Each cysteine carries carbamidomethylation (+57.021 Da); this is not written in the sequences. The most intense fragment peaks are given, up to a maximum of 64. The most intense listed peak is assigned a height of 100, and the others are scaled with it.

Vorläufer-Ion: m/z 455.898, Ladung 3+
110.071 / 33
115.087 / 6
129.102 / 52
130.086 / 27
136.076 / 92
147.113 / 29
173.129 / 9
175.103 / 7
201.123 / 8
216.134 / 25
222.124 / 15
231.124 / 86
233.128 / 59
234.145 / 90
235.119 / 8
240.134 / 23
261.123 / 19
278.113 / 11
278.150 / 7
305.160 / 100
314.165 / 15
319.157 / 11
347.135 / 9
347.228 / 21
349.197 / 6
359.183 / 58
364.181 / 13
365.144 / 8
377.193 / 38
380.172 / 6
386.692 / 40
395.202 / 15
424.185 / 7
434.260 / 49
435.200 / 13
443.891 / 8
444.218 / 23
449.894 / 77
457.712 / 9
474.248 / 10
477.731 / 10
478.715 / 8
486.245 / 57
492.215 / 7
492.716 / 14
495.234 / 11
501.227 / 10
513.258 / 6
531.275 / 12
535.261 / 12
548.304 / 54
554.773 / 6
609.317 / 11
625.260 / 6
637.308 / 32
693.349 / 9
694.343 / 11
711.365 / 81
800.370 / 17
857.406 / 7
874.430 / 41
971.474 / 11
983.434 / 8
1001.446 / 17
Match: EKHPYYNSISK - 99%
Mods: none | Molecular formula: C62H92N16O19 | Share of listed intensity explained: 70% | Backbone bonds with an ion: 9 of 10 | Protein: Phosphoglycerate mutase 2 (PGAM2, P15259) | Location: 128-138
Assigned peaks:
110.071 / 33 <H immonium>
115.087 / 6 <none>
129.102 / 52 <y_1-H2O>
130.086 / 27 <y_1-NH3>
136.076 / 92 <Y immonium>
147.113 / 29 <y_1>
173.129 / 9 <internal SI-CO>
175.103 / 7 <none>
201.123 / 8 <internal SI>
216.134 / 25 <y_2-H2O>
222.124 / 15 <none>
231.124 / 86 <none>
233.128 / 59 <internal PY-CO>
234.145 / 90 <y_2>
235.119 / 8 <internal HP>
240.134 / 23 <b_2-H2O>
261.123 / 19 <internal PY>
278.113 / 11 <internal YN>
278.150 / 7 <none>
305.160 / 100 <none>
314.165 / 15 <none>
319.157 / 11 <b_5-H2O++>
347.135 / 9 <internal YNS-H2O>
347.228 / 21 <y_3>
349.197 / 6 <none>
359.183 / 58 <none>
364.181 / 13 <none>
365.144 / 8 <internal YNS>
377.193 / 38 <b_3-H2O>
380.172 / 6 <none>
386.692 / 40 <none>
395.202 / 15 <b_3>
424.185 / 7 <internal PYY>
434.260 / 49 <y_4>
435.200 / 13 <none>
443.891 / 8 <none>
444.218 / 23 <none>
449.894 / 77 <parent-H2O+++>
457.712 / 9 <b_7-H2O++>
474.248 / 10 <b_4-H2O>
477.731 / 10 <y_8-NH3++>
478.715 / 8 <none>
486.245 / 57 <y_8++>
492.215 / 7 <none>
492.716 / 14 <none>
495.234 / 11 <none>
501.227 / 10 <b_8-H2O++>
513.258 / 6 <none>
531.275 / 12 <y_5-NH3>
535.261 / 12 <none>
548.304 / 54 <y_5>
554.773 / 6 <y_9++>
609.317 / 11 <none>
625.260 / 6 <internal PYYNS>
637.308 / 32 <b_5-H2O>
693.349 / 9 <y_6-H2O>
694.343 / 11 <y_6-NH3>
711.365 / 81 <y_6>
800.370 / 17 <b_6-H2O>
857.406 / 7 <y_7-NH3>
874.430 / 41 <y_7>
971.474 / 11 <y_8>
983.434 / 8 <none>
1001.446 / 17 <b_8-H2O>

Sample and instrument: The sample derives from Homo sapiens. Fragmentation was carried out by HCD.